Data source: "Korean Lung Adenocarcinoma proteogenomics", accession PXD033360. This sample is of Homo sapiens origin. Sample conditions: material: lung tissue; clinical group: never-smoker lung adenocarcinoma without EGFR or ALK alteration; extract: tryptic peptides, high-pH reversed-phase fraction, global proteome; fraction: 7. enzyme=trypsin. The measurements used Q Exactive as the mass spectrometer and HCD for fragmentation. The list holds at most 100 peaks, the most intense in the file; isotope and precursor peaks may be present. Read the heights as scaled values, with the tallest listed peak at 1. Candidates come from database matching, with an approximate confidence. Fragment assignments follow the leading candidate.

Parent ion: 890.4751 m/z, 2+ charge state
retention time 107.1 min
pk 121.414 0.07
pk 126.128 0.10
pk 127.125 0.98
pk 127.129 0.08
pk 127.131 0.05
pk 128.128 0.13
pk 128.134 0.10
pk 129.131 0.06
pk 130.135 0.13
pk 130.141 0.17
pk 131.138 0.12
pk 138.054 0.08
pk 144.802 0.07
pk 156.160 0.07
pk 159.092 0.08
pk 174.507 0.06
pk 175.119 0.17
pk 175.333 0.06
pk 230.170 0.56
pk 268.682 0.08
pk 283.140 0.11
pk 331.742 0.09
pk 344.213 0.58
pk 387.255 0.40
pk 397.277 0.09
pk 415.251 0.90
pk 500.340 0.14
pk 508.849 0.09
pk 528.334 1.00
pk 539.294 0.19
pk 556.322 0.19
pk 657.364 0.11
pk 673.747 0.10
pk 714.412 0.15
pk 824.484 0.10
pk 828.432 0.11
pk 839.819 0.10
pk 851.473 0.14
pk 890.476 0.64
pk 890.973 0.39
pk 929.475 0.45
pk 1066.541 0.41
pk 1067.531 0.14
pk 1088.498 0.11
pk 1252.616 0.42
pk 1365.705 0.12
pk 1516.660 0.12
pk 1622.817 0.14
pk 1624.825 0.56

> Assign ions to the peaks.
126.128 tag reporter | 127.125 tag reporter | 127.129 tag reporter | 127.131 tag reporter | 128.128 tag reporter | 128.134 tag reporter | 129.131 tag reporter | 130.135 tag reporter | 130.141 tag reporter | 131.138 tag reporter | 159.092 imm W | 175.119 y1 | 230.170 whole tag | 283.140 internal PGQ | 344.213 b1 | 387.255 a2 | 415.251 b2 | 500.340 a3 | 528.334 b3 | 539.294 y5-NH3 | 556.322 y5 | 657.364 y6 | 714.412 b4 | 828.432 y8 | 851.473 b5 | 890.476 prec^2 | 890.973 prec^2 isotope | 929.475 y9 | 1066.541 y10 | 1252.616 y11 | 1365.705 y12

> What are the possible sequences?
[TMT6plex]-NALWHTGNTPGQVR
Est. probability: 0.99

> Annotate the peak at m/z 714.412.
m/z 714.412 is due to b4, that is, the first 4 residues (NALW), charge 1+.

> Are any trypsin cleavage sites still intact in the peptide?
Zero.